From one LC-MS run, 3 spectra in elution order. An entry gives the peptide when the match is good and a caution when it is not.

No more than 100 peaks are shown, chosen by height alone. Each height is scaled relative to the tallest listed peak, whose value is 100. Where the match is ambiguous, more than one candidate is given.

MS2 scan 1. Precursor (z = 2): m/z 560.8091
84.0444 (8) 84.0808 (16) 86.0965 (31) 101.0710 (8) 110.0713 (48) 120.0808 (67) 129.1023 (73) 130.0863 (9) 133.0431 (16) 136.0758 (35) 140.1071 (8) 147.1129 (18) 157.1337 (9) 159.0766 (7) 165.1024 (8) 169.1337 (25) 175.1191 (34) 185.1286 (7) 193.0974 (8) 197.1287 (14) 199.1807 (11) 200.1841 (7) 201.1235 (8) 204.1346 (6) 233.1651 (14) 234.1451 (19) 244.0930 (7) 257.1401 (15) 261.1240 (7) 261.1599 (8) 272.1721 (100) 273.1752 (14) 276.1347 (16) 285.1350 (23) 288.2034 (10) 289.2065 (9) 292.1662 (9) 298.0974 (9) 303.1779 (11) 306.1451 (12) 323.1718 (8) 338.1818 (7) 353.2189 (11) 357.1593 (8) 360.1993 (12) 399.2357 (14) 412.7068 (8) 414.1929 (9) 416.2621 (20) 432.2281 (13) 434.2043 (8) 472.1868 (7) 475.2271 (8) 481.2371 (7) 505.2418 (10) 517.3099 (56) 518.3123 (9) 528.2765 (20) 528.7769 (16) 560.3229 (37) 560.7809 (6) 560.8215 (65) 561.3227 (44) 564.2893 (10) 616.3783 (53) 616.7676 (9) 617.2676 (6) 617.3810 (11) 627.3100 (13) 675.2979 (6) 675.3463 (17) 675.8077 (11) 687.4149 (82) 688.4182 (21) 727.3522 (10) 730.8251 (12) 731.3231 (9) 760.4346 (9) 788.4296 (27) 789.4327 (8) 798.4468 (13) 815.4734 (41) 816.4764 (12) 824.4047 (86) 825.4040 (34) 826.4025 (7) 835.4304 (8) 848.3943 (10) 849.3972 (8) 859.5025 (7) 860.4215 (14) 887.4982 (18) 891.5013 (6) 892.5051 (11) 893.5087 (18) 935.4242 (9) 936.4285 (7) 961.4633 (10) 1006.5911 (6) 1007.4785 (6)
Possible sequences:
  TGFQAVTGK[Propionyl]R: 90%
Modifications: propionylation on K9; Protein's organism: Homo sapiens; Precursor neutral mass: 1119.604 Da
Fragment matches:
* 84.0444 = imm Q-NH3
* 101.0710 = imm Q
* 120.0808 = imm F
* 159.0766 = b2
* 175.1191 = y1
* 306.1451 = b3
* 399.2357 = y3-NH3
* 416.2621 = y3
* 434.2043 = b4
* 505.2418 = b5
* 517.3099 = y4
* 518.3123 = y4 13C
* 616.3783 = y5
* 617.3810 = y5 13C
* 687.4149 = y6
* 688.4182 = y6 13C
* 798.4468 = y7-NH3
* 815.4734 = y7
* 816.4764 = y7 13C

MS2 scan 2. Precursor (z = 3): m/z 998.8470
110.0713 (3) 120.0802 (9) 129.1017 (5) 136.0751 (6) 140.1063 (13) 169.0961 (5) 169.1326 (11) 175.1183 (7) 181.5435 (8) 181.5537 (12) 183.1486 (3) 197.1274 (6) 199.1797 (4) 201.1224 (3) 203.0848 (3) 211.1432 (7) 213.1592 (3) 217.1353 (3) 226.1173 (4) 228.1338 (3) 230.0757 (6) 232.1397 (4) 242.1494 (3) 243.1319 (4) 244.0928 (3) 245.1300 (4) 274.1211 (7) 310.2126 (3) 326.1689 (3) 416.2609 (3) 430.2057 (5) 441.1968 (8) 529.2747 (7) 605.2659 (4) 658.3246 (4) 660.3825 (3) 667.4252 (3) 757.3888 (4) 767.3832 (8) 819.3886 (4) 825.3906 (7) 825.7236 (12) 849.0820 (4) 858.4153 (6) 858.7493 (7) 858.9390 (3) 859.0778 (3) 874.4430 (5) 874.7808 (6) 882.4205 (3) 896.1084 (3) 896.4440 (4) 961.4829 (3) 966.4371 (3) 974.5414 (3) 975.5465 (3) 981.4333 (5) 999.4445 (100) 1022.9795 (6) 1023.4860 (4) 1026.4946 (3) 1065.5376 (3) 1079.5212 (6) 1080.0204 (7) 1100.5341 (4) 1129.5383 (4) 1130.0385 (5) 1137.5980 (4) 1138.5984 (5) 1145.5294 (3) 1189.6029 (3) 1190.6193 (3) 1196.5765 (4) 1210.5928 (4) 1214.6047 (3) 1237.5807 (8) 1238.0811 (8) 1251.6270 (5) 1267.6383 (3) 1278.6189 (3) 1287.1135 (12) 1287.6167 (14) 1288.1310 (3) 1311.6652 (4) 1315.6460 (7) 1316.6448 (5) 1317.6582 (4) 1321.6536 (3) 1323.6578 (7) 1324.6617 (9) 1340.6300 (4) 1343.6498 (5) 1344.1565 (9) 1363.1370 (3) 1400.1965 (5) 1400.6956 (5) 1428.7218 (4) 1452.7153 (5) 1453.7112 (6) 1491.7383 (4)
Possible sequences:
  LRVVAQSTN[Deamidated]SEEIIEGEYNTVMLAIGR at M+1: 85%
Modifications: deamidation on N9; Protein's organism: Homo sapiens; Precursor neutral mass: 2993.519 Da (M+1 peak)
Fragment matches:
* 136.0751 = imm Y
* 175.1183 = y1
* 232.1397 = y2
* 416.2609 = y4
* 658.3246 = b12++
* 660.3825 = y6
* 667.4252 = b6
* 974.5414 = y9
* 975.5465 = y9 13C
* 1137.5980 = y10
* 1138.5984 = y10 13C
* 1315.6460 = b12
* 1316.6448 = b12 13C
* 1317.6582 = b12 13C2
* 1323.6578 = y12
* 1324.6617 = y12 13C
* 1428.7218 = b13
* 1452.7153 = y13
* 1453.7112 = y13 13C

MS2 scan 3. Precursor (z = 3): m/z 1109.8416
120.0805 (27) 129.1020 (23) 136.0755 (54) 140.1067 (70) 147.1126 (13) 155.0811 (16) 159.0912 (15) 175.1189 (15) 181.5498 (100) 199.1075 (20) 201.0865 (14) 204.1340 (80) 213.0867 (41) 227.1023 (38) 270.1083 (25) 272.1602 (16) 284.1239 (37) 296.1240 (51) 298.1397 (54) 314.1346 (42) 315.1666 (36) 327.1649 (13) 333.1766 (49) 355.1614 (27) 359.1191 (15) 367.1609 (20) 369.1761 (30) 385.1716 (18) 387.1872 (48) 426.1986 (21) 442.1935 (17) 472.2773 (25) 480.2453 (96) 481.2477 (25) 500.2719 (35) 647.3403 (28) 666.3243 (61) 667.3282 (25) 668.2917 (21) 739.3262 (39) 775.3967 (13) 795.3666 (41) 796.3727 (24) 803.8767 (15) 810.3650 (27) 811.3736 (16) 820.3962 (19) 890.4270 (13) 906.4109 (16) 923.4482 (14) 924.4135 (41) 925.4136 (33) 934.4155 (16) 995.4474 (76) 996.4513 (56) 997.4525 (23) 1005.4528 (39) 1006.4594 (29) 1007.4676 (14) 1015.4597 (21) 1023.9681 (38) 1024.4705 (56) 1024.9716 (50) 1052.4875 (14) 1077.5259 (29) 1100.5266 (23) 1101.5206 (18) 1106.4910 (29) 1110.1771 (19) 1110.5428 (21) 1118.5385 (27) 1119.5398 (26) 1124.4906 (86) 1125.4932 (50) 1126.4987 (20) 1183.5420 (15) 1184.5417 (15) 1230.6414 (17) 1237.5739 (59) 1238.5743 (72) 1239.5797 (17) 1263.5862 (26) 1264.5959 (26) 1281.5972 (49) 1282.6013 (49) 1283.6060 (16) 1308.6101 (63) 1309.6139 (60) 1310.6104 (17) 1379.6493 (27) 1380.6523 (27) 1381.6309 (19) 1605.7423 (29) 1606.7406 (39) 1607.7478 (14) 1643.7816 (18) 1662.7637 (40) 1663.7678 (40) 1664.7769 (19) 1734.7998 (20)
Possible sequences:
  K[Propionyl]SDLFQDDLYPDTAGPEAALEAEEWFEGK: 65%
  [Propionyl]-KSDLFQDDLYPDTAGPEAALEAEEWFEGK: 25%
Protein's organism: Homo sapiens; Precursor neutral mass: 3326.503 Da
Fragment matches (first sequence):
* 120.0805 = imm F
* 129.1020 = y1-H2O
* 136.0755 = imm Y
* 147.1126 = y1
* 155.0811 = int(GP)
* 159.0912 = imm W
* 199.1075 = int(PE-CO)
* 201.0865 = int(EA)
* 204.1340 = y2
* 213.0867 = int(PD)
* 227.1023 = int(PE)
* 272.1602 = b2
* 284.1239 = int(GPE)
* 296.1240 = int(PDT-H2O)
* 298.1397 = int(PEA)
* 314.1346 = int(PDT)
* 315.1666 = y3-H2O
* 327.1649 = int(TAGP)
* 333.1766 = y3
* 355.1614 = int(AGPE)
* 359.1191 = int(QDD)
* 369.1761 = b3-H2O
* 385.1716 = int(PDTA)
* 387.1872 = b3
* 442.1935 = int(PDTAG)
* 472.2773 = a4
* 480.2453 = y4
* 481.2477 = y4 13C
* 500.2719 = b4
* 647.3403 = b5
* 666.3243 = y5
* 667.3282 = y5 13C
* 775.3967 = b6
* 795.3666 = y6
* 796.3727 = y6 13C
* 890.4270 = b7
* 924.4135 = y7
* 925.4136 = y7 13C
* 995.4474 = y8
* 996.4513 = y8 13C
* 997.4525 = y8 13C2
* 1005.4528 = b8
* 1006.4594 = b8 13C
* 1007.4676 = b8 13C2
* 1015.4597 = y19-NH3++
* 1023.9681 = y19++
* 1024.4705 = y19++ 13C
* 1024.9716 = y19++ 13C2
* 1100.5266 = b9-H2O
* 1101.5206 = b9-H2O 13C
* 1118.5385 = b9
* 1119.5398 = b9 13C
* 1124.4906 = y9
* 1125.4932 = y9 13C
* 1126.4987 = y9 13C2
* 1237.5739 = y10
* 1238.5743 = y10 13C
* 1239.5797 = y10 13C2
* 1263.5862 = b10-H2O
* 1264.5959 = b10-H2O 13C
* 1281.5972 = b10
* 1282.6013 = b10 13C
* 1283.6060 = b10 13C2
* 1308.6101 = y11
* 1309.6139 = y11 13C
* 1310.6104 = y11 13C2
* 1379.6493 = y12
* 1380.6523 = y12 13C
* 1605.7423 = y14
* 1606.7406 = y14 13C
* 1607.7478 = y14 13C2
* 1662.7637 = y15
* 1663.7678 = y15 13C
* 1664.7769 = y15 13C2

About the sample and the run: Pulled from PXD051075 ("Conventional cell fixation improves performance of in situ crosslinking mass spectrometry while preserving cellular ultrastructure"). The study's record names Escherichia coli and Homo sapiens. Proteins were subjected to digestion with trypsin. Measured on Orbitrap Eclipse (HCD).